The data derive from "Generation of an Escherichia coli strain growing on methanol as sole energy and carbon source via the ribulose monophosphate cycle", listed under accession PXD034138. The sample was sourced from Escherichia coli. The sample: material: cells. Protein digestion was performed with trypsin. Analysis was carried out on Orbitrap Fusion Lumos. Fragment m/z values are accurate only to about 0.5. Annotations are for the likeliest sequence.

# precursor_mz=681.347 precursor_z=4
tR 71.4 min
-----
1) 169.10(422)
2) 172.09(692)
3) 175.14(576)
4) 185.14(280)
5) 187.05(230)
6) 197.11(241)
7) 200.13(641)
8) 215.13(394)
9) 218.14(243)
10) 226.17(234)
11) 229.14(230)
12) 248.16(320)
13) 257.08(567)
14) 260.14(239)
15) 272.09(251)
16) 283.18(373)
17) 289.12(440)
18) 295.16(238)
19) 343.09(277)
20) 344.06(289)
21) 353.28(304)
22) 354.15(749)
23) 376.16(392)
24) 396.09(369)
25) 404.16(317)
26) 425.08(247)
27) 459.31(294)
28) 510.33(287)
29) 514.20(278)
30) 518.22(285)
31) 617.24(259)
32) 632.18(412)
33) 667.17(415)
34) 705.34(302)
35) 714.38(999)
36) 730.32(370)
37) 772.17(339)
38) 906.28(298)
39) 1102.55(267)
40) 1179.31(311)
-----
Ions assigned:
248.16: y2 +TK
617.24: y6
714.38: y7 +P
705.34: b6
459.31: b8++ +IV
667.17: b13++
343.09: y3-H2O
344.06: y3-NH3 or b6-H2O++
353.28: a3 or b6++
Peptide: HKDKPVIVVDGSGMQC[Carbamidomethyl]QEPANALTK
Chance of being right: 90%
Not ruled out: none in contention
PTMs: carbamidomethylation on C16; Chemical formula: C115H192N34O38S2; Theoretical neutral mass: 2721.3578 Da; Bond coverage: 6 of 24; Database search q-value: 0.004; Protein: Uncharacterized protein YibN (yibN, P0AG29); Protein's organism: Escherichia coli; Neutral mass: 2721.359 Da